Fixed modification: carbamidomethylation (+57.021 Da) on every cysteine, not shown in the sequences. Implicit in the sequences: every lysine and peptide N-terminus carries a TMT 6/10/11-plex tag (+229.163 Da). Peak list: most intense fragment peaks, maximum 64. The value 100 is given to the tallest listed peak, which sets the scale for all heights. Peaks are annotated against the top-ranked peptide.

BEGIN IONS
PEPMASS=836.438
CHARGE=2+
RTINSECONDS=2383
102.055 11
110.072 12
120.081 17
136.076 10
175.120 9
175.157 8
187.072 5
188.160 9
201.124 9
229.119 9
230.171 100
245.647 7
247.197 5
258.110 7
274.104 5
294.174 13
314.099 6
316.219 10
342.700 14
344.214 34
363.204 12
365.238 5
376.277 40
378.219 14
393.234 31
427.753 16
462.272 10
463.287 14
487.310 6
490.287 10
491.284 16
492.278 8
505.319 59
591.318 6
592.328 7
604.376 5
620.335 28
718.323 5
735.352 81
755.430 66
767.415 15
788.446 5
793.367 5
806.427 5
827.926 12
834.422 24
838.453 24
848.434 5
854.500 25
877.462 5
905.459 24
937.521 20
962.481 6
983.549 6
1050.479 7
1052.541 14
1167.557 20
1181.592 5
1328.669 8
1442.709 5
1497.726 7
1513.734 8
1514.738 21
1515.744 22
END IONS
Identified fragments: y1 at 376.277 | y2 at 505.319 | y4 at 767.415 | y5 at 838.453 | y6 at 937.521 | y8 at 1181.592 | y9 at 1328.669 | b1 at 344.214 | b2 at 491.284 | b4 at 735.352 | b5 at 834.422 | b6 at 905.459 | b8 at 1167.557 | y2-H2O at 487.310 | b4-NH3 at 718.323 | a1 at 316.219 | a2 at 463.287 | a3 at 592.328 | a5 at 806.427 | a6 at 877.462 | precursor-NH3++ at 827.926 | immonium E at 102.055 | immonium F at 120.081 | intact tag at 230.171
Leading candidate: NFEDVAFDEK - high
Theoretical neutral mass: 1670.8557 Da
Bond coverage: 7 of 9
Species: Homo sapiens
Order taken from the database: E3-D4, F7-D8

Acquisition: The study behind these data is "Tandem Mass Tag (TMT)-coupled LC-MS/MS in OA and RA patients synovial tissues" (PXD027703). The sample was sourced from Homo sapiens. Quantitative proteomics comparing synovial tissue from rheumatoid arthritis and osteoarthritis patients undergoing joint replacement. Patient samples were pooled into three groups per disease, TMT-labelled, combined into one multiplex and fractionated by high pH reversed phase; each run is one fraction of the mixed sample. Sample conditions: run type: fraction series; material: synovial tissue; mixed groups: rheumatoid arthritis pools and osteoarthritis pools; extract: high pH reversed-phase peptide fraction. Digestion: trypsin. Fragmentation: HCD; instrument: Q Exactive.